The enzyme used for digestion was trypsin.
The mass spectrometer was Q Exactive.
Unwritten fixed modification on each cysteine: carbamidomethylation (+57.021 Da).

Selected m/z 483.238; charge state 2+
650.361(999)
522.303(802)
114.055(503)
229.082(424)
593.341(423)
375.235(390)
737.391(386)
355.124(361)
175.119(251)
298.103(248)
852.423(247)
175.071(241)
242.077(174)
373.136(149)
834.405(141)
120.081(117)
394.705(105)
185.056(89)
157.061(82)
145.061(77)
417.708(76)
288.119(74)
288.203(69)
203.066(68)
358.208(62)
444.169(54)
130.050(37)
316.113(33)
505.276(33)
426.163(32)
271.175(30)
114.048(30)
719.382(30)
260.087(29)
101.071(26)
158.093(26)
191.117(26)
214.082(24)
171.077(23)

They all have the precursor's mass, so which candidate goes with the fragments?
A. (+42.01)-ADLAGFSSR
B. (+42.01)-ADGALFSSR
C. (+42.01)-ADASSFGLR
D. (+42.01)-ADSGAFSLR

Result: D, (+42.01)-ADSGAFSLR.

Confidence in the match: 99%
Identified fragments:
175.119	y1
288.203	y2
375.235	y3
522.303	y4
593.341	y5
650.361	y6
737.391	y7
852.423	y8
114.055	b1
229.082	b2
316.113	b3
373.136	b4
444.169	b5
158.093	y1-NH3
271.175	y2-NH3
358.208	y3-NH3
505.276	y4-NH3
719.382	y7-H2O
834.405	y8-H2O
417.708	y8-H2O++
298.103	b3-H2O
355.124	b4-H2O
426.163	b5-H2O
288.119	a3
145.061	SG internal
175.071	DS-CO internal
185.056	DS-H2O internal
203.066	DS internal
242.077	DSG-H2O internal
260.087	DSG internal
120.081	imm F